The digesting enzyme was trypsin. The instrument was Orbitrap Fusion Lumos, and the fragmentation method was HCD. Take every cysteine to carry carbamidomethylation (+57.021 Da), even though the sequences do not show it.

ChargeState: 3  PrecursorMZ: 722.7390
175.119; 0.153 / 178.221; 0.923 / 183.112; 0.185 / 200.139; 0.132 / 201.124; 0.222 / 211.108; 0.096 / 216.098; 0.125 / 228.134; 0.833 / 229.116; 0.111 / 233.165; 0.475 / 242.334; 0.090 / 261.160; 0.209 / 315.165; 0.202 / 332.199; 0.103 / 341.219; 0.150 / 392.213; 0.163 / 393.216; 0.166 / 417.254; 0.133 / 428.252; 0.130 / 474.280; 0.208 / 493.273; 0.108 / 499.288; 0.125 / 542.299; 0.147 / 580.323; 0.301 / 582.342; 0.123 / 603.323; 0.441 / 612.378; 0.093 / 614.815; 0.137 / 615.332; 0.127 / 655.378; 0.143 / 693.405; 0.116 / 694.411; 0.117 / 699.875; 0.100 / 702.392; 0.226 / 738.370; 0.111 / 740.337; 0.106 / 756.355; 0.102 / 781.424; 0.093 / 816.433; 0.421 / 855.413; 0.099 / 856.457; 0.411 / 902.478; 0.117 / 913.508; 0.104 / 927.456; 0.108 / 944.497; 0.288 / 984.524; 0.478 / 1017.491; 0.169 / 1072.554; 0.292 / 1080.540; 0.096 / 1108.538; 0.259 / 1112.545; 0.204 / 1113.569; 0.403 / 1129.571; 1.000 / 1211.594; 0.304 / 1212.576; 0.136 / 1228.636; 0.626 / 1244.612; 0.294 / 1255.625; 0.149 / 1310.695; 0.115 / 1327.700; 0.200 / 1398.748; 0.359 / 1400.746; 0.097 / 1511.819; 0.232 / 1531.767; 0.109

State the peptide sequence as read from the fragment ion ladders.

The precursor ion at m/z 722.7390 carries charge 3+, so its neutral mass is 2165.195 Da.

With water plus a proton (19.018) as the starting point, the y ladder from the C-terminus reads:
y1 175.119: +156.101 = R
y ion 417.254: +242.135 = a gap that may be E + L/I, or K + N (this step gives no order)
y ion 474.280: +57.026 = G
y ion 603.323: +129.043 = E
y ion 702.392: +99.069 = V
y ion 816.433: +114.041 = N
y ion 944.497: +128.064 = Q
y ion 1072.554: +128.057 = Q
y ion 1129.571: +57.017 = G
y ion 1228.636: +99.065 = V
y ion 1327.700: +99.064 = V
y ion 1398.748: +71.048 = A
y ion 1511.819: +113.071 = L/I
Spacing between the final y ion and MH+: 654.38 = a stretch of undetermined residues

For the b series, read from the N-terminus and start from a proton (1.007):
b2 228.134: +227.127 = a gap that may be A + R, or L/I + N, or Q + V (this step gives no order)
b3 341.219: +113.085 = L/I
b4 428.252: +87.033 = S
b6 655.378: +227.126 = a gap that may be A + R, or L/I + N, or Q + V (this step gives no order)

So far the sequence reads {227.127}LS{227.126}LAVVGQQNVEG{242.135}R, with masses in place of the unread parts. Read L as L or I.

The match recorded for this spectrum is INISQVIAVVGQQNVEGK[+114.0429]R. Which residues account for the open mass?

227.127 = IN (calculated 227.127)
227.126 = QV (calculated 227.127)
242.135 = K[+114.0429] (calculated 242.138)
Whole peptide: calculated 2165.192 Da, measured 2165.195.

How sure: near certain, 99%
Assigned peaks: 175.119 y1; 183.112 int IS-H2O; 200.139 a2; 201.124 int IS; 211.108 b2-NH3; 216.098 int SQ; 228.134 b2; 229.116 int VE; 315.165 int NIS; 341.219 b3; 417.254 y2; 428.252 b4; 474.280 y3; 603.323 y4; 614.815 y10(2+); 655.378 b6; 699.875 y12(2+); 702.392 y5; 816.433 y6; 913.508 y16(2+); 927.456 y7-NH3; 944.497 y7; 1072.554 y8; 1112.545 y9-NH3; 1129.571 y9; 1228.636 y10; 1310.695 y11-NH3; 1327.700 y11; 1398.748 y12; 1511.819 y13